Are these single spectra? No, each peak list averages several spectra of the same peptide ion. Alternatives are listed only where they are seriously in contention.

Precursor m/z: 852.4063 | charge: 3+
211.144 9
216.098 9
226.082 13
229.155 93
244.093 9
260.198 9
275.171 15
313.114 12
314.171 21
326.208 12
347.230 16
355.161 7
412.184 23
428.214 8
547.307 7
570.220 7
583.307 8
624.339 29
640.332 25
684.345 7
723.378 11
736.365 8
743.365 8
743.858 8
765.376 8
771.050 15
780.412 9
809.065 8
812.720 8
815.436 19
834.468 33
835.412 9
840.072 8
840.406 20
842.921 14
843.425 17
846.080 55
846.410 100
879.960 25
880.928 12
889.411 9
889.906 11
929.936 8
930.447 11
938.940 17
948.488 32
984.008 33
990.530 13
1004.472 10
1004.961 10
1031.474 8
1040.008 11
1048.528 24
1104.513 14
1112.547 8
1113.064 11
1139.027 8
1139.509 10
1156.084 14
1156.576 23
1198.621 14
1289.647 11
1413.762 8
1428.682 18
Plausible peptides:
  ENSQ(deam)EAHEAIRPSDVNVMAESLK	almost certain
Modified residues: deamidation on Q4 | Calculated monoisotopic mass: 2554.1969 Da | Cleavages seen: 13 of 22 | From protein: DNA topoisomerase 1 (topA, P06612) | Taxon: Escherichia coli | Order taken from the database: E1-N2, S3-Q4, A9-I10, P12-D14, V15-N16, V17-M18, A19-E20, L22-K23
Fragment ions:
mz,ion
260.198,y2
347.230,y3
547.307,y5
990.530,y9
1289.647,y12
723.378,y13²⁺
815.436,y15²⁺
879.960,y16²⁺
948.488,y17²⁺
984.008,y18²⁺
1048.528,y19²⁺
1156.576,y21²⁺
244.093,b2
889.906,b16²⁺
1004.961,b18²⁺
1040.008,y19-NH3²⁺
226.082,b2-H2O
313.114,b3-H2O
1031.474,b19-H2O²⁺
1139.509,b21-H2O²⁺
216.098,a2
846.410,precursor-H2O³⁺
314.171,int(EAI)
428.214,int(DVNV)

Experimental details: The sample under study is from Escherichia coli. Fragmentation was done with HCD.